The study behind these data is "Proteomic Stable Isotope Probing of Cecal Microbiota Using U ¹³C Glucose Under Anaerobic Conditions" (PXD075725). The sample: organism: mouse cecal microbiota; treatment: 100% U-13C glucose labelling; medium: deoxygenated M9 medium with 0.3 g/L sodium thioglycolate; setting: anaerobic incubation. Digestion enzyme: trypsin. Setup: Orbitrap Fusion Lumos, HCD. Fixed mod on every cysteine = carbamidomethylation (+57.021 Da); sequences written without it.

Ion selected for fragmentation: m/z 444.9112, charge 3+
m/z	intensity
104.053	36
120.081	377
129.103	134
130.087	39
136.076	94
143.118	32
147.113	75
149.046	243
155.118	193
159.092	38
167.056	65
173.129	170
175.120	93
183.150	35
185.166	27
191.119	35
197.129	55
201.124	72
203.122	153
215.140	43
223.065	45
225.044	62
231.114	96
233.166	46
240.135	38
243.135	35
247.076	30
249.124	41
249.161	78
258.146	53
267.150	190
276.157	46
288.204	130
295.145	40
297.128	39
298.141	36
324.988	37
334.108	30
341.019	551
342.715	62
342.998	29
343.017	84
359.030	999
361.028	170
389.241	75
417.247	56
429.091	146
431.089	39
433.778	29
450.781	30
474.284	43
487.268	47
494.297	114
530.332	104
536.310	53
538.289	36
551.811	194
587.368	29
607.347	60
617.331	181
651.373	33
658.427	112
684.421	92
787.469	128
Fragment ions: 104.053 [M immonium] | 175.120 [y1] | 203.122 [a2] | 231.114 [b2] | 288.204 [y2] | 334.108 [internal MDS] | 417.247 [y3] | 450.781 [y7^2] | 494.297 [y8^2] | 530.332 [y4] | 551.811 [y9^2] | 617.331 [y10^2] | 658.427 [y5] | 787.469 [y6]
Candidate sequences:
  VMDSLEKLELR: 0.99
Mods: none | Elemental formula: C57H101N15O19S | Theoretical neutral mass: 1331.7119 Da | Backbone bonds with an ion: 10 of 10 | Neutral mass: 1331.712 Da | Order not fixed by the main ion series: none